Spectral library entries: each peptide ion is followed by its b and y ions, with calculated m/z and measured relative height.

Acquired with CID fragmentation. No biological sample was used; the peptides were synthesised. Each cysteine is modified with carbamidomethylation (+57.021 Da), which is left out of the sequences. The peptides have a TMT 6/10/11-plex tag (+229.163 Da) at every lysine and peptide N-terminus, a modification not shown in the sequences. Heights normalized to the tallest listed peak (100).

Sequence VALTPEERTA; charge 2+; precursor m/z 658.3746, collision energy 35
303.1481 1 y5++
329.2386 33 b1+
347.2037 22 y3+
351.6745 2 y6++
400.2757 32 b2+
458.7404 7 y8++
476.2463 100 y4+
494.2589 1 y9++
513.3598 40 b3+
563.3269 62 b8++
605.2889 13 y5+
613.8508 15 b9++
614.4075 92 b4+
702.3417 31 y6+
803.3893 27 y7+
840.5028 93 b6+
916.4734 27 y8+
969.5454 24 b7+
987.5106 67 y9+

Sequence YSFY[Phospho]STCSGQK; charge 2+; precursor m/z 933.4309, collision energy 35
376.2757 72 y1+
393.2336 66 b1+
455.2367 1 y6++
480.2656 42 b2+
504.3343 20 y2+
561.3558 36 y3+
620.2676 1 y8++
627.3340 32 b3+
648.3878 48 y4+
693.8018 1 y9++
808.4185 48 y5+
870.3636 100 b4+
909.4661 51 y6+
957.3957 8 b5+
996.4982 63 y7+
1058.4434 12 b6+
1218.4740 15 b7+
1239.5278 35 y8+
1305.5060 3 b8+
1362.5275 10 b9+
1386.5962 49 y9+
1473.6283 81 y10+
1490.5861 42 b10+

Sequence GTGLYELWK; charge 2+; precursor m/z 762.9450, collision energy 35
287.1917 10 b1+
376.2757 70 y1+
388.2393 13 b2+
445.2608 27 b3+
540.8182 1 y6++
558.3448 55 b4+
562.3550 89 y2+
675.4391 89 y3+
721.4082 43 b5+
804.4817 41 y4+
850.4508 100 b6+
963.5349 75 b7+
967.5450 56 y5+
1080.6292 10 y6+
1137.6505 26 y7+
1149.6141 37 b8+
1238.6982 14 y8+